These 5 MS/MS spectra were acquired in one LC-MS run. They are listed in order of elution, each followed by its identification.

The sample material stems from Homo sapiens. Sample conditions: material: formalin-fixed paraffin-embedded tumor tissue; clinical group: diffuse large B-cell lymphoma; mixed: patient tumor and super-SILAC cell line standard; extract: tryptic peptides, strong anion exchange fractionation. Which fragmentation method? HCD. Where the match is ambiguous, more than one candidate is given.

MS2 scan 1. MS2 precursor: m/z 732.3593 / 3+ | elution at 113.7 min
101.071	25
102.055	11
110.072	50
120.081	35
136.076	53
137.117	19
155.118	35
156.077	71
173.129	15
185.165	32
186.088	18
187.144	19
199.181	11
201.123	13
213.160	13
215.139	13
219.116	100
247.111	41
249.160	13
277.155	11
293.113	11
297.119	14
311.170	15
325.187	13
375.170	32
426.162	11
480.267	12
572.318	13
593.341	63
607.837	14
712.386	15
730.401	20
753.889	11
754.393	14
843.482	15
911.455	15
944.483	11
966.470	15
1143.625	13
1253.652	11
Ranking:
* M[Oxidation]VQGQEYEAGGSVIHPLNLH - fairly confident, 90%
Modifications: oxidation on M1 | Precursor mass error: +3.8 ppm | Backbone bonds with an ion: 9 of 19
Fragment ions: 101.071: imm. Q, 102.055: imm. E, 110.072: imm. H, 136.076: imm. Y, 156.077: y1, 185.165: int VI-CO, 186.088: int QG, 213.160: int VI, 219.116: a2, 247.111: b2, 293.113: int EY, 311.170: b3-CH4SO, 325.187: int PLN, 375.170: b3, 572.318: y11^2+, 593.341: y5, 607.837: y12^2+, 730.401: y6, 753.889: y14^2+, 754.393: y14^2+ M+1, 843.482: y7, 966.470: y18-NH3^2+, 1143.625: y11

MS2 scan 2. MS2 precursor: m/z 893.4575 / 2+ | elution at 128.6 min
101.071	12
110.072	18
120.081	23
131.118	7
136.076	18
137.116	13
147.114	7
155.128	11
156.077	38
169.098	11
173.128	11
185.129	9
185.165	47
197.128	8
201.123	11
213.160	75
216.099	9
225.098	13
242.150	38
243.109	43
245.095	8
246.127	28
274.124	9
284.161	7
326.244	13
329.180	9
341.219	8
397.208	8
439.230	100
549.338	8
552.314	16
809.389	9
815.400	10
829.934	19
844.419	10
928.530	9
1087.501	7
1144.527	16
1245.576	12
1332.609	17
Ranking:
* LVIQSTGGGEEYLPVSH - confident, 99%
Modifications: none | Precursor mass error: +3.3 ppm | Backbone bonds with an ion: 11 of 16
Fragment ions: 101.071: imm. Q, 110.072: imm. H, 136.076: imm. Y, 156.077: y1, 185.165: a2, 197.128: int PV, 213.160: b2, 216.099: int QS, 225.098: y2-H2O, 242.150: int IQ, 243.109: y2, 284.161: int PVS, 326.244: b3, 329.180: int IQS, 341.219: int VIQ, 439.230: y4, 552.314: y5, 844.419: y7, 1087.501: y10, 1144.527: y11, 1245.576: y12, 1332.609: y13

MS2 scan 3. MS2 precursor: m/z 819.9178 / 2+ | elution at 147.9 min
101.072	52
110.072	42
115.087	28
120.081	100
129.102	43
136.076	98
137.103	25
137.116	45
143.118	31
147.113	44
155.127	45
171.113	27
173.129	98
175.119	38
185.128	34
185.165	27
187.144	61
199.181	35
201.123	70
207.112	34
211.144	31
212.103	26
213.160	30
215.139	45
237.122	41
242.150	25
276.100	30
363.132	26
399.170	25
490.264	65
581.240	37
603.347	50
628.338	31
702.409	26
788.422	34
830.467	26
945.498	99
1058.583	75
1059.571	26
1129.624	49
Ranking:
* FSM[Oxidation]QAIDQVINSAAK - confident, 99%
Modifications: oxidation on M3 | Precursor mass error: +7.8 ppm | Backbone bonds with an ion: 8 of 14
Fragment ions: 101.072: imm. Q, 120.081: imm. F, 129.102: y1-H2O, 147.113: y1, 201.123: y2-NH3, 207.112: a2, 363.132: int SM[Oxidation]Q, 490.264: y5, 581.240: b5, 603.347: y6, 702.409: y7, 830.467: y8, 945.498: y9, 1058.583: y10, 1129.624: y11

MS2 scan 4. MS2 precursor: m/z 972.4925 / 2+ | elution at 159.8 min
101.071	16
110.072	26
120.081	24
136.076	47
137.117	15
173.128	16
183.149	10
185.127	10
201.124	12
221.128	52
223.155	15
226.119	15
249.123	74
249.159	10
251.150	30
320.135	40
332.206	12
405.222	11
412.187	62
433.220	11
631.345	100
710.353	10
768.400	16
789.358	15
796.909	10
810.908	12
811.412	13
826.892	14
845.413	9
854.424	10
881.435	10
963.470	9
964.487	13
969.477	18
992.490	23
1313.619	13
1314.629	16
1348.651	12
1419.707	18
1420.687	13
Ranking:
* TFYIAEQVSHHPPISAF - confident, 99%
Modifications: none | Precursor mass error: +6.5 ppm | Backbone bonds with an ion: 9 of 16
Fragment ions: 101.071: imm. Q, 110.072: imm. H, 120.081: imm. F, 136.076: imm. Y, 173.128: int IS-CO, 185.127: int IA, 201.124: int IS, 221.128: a2, 249.123: b2, 412.187: b3, 631.345: y6, 710.353: y13^2+, 768.400: y7, 810.908: b14^2+, 811.412: b14^2+ M+1, 845.413: b15-H2O^2+, 854.424: b15^2+, 881.435: b16-NH3^2+, 963.470: p-H2O^2+, 992.490: y9, 1313.619: b11, 1314.629: b11 M+1, 1348.651: y12, 1419.707: y13

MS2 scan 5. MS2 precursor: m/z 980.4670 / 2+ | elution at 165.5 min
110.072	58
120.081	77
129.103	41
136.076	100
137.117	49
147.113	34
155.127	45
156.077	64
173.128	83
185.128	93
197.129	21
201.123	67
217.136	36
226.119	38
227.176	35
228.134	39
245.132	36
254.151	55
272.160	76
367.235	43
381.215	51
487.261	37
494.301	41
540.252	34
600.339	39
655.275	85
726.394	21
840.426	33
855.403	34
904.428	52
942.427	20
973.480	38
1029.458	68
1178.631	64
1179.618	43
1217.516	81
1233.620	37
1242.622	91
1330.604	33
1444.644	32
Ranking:
* LASLMNLGMSSSLN[Deamidated]QQGAH - fairly confident, 95%
Modifications: deamidation on N14 | Precursor mass error: +0.2 ppm | Backbone bonds with an ion: 10 of 18
Fragment ions: 110.072: imm. H, 156.077: y1, 185.128: b2, 254.151: b3-H2O, 272.160: b3, 367.235: b4-H2O, 540.252: y5, 655.275: y6, 942.427: y9, 1029.458: y10, 1217.516: y12, 1330.604: y13, 1444.644: y14